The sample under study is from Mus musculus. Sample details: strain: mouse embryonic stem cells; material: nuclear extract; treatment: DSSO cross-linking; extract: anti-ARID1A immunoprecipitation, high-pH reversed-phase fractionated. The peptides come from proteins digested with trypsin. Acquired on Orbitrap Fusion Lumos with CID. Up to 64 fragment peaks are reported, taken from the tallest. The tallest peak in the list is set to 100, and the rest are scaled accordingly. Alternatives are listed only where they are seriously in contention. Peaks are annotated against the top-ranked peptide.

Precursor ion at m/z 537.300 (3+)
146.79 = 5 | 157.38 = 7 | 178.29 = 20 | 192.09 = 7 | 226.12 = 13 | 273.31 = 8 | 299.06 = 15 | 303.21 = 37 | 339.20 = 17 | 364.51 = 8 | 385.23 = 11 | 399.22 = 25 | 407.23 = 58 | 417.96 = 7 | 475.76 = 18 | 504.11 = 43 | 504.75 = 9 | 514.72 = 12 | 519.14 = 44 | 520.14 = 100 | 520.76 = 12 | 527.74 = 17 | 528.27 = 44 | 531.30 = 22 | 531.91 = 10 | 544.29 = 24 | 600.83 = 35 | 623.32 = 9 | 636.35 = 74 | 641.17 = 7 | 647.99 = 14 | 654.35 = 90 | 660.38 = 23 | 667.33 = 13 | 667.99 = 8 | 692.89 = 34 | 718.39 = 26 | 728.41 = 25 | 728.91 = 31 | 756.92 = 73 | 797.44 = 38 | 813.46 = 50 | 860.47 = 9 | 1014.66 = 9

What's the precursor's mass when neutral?
1608.878 Da, obtained as 3 × (m/z − 1.00728).

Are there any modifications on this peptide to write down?
No, none.

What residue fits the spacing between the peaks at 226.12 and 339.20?
gap=113.08; residue=leucine or isoleucine (L/I); residue mass=113.08

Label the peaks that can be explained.
m/z 303.21: y2 +KR
m/z 813.46: y7
m/z 407.23: y7 2+
m/z 475.76: y8 2+ +H
m/z 544.29: y9 2+ +H
m/z 600.83: y10 2+ +I
m/z 636.35: y11 2+ +A
m/z 692.89: y12 2+ +I
m/z 728.41: y13 2+ +A
m/z 756.92: y14 2+ +G
m/z 226.12: b3 +PGA
m/z 339.20: b4 +I
m/z 660.38: b7 +AIH
m/z 797.44: b8 +H
m/z 399.22: b8 2+
m/z 654.35: b13 2+
m/z 718.39: b14 2+ +K
m/z 531.30: prec-H2O 3+
m/z 728.91: y13 2+ 13C

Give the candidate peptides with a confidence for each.
PGAIAIHHPNVAEKR
Probability: 99%